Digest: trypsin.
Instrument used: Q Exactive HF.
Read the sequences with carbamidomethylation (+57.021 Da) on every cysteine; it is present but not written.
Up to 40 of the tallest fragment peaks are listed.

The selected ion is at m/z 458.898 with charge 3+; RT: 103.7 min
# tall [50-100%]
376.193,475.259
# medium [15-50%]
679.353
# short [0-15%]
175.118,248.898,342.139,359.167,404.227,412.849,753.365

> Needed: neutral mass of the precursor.
From (m/z − 1.00728) × 3 we get 1373.672 Da.

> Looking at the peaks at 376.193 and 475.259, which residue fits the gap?
Gap of 99.066 observed, consistent with residue mass 99.068 for valine (V).

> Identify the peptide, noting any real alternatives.
KQFYEGFVNSR
P(correct): 0.99
Lower-ranked matches: none

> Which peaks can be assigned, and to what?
{"475.26": "y4", "376.19": "y3", "679.35": "y6", "359.17": "y3-NH3", "175.12": "y1", "753.37": "b6", "404.23": "b3"}

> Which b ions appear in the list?
b3 and b6.